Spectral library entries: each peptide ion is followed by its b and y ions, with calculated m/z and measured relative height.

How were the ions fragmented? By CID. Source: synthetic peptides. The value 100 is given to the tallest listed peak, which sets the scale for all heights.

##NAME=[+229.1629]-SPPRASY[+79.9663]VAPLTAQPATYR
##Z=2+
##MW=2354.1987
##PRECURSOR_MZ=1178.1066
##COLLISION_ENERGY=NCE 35
439.2299	1.0 y3
510.2671	1.0 y4
559.3036	1.0 y10(2+)
607.3198	18.0 y5
667.4089	3.0 b4
735.3784	5.0 y6
738.4460	2.0 b5
806.4155	7.0 y7
825.4780	2.0 b6
874.9503	2.0 b14(2+)
907.4632	6.0 y8
922.9564	9.0 y16(2+)
923.4767	5.0 b15(2+)
958.9953	2.0 b16(2+)
971.4828	23.0 y17(2+)
1020.5472	100.0 y9
1068.5077	2.0 b7
1091.0508	3.0 b18(2+)
1117.6000	24.0 y10
1167.5760	2.0 b8
1188.6372	9.0 y11
1238.6132	11.0 b9
1287.7056	3.0 y12
1448.7500	4.0 b11
1617.7672	3.0 y14
1620.8348	3.0 b13
1688.8043	5.0 y15
1748.8934	12.0 b14
1916.9833	2.0 b16
1941.9583	2.0 y17
//

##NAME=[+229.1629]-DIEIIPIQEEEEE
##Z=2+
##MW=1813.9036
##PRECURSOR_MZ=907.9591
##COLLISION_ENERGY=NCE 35
458.2812	1.0 b2
587.3238	2.0 b3
664.2308	2.0 y5
700.4079	12.0 b4
792.2894	4.0 y6
813.4919	100.0 b5
1002.4262	96.0 y8
1023.6288	5.0 b7
1115.5103	10.0 y9
1151.6874	3.0 b8
1228.5944	1.0 y10
1280.7300	2.0 b9
1357.6370	1.0 y11
1409.7726	1.0 b10
1538.8151	1.0 b11
//

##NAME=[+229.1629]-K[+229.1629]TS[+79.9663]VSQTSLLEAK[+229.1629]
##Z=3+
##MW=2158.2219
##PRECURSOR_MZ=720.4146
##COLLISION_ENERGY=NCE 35
294.2177	2.0 b1(2+)
344.7415	7.0 b2(2+)
376.2757	33.0 y1
428.2407	3.0 b3(2+)
445.2814	2.0 y6(2+)
447.3128	33.0 y2
477.7749	6.0 b4(2+)
495.8053	2.0 y7(2+)
521.2910	6.0 b5(2+)
559.8346	7.0 y8(2+)
576.3555	58.0 y3
585.3202	11.0 b6(2+)
587.4281	18.0 b1
603.3506	7.0 y9(2+)
635.8441	12.0 b7(2+)
652.8848	8.0 y10(2+)
679.3600	10.0 b8(2+)
689.4395	100.0 y4
735.9021	6.0 b9(2+)
786.9078	7.0 y12(2+)
792.4442	35.0 b10(2+)
802.5236	17.0 y5
855.4741	4.0 b3
856.9655	42.0 b11(2+)
889.5556	16.0 y6
892.4840	20.0 b12(2+)
954.5425	4.0 b4
990.6033	27.0 y7
1041.5746	1.0 b5
1118.6619	5.0 y8
1205.6938	6.0 y9
1304.7623	5.0 y10
//

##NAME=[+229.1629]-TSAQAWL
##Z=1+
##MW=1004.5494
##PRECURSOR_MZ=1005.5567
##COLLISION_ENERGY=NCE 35
331.2179	3.0 b1
418.2499	8.0 b2
489.2870	17.0 b3
617.3456	58.0 b4
688.3827	89.0 b5
874.4620	100.0 b6
//

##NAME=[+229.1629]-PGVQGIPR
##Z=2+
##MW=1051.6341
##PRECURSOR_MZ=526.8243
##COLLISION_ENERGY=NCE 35
175.1190	12.0 y1
272.1717	16.0 y2
285.6715	1.0 y5(2+)
327.2230	3.0 b1
335.2057	4.0 y6(2+)
384.2444	8.0 b2
385.2558	6.0 y3
442.2773	17.0 y4
483.3128	27.0 b3
570.3358	16.0 y5
611.3714	19.0 b4
668.3929	41.0 b5
669.4042	20.0 y6
726.4257	16.0 y7
781.4769	100.0 b6
878.5297	10.0 b7
//

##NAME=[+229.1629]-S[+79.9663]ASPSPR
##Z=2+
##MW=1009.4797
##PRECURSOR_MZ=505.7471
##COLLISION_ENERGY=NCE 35
175.1190	2.0 y1
272.1717	3.0 y2
359.2037	1.0 y3
397.1686	3.0 b1
456.2565	100.0 y4
468.2057	2.0 b2
543.2885	2.0 y5
555.2377	2.0 b3
614.3256	3.0 y6
739.3225	2.0 b5
836.3752	1.0 b6
//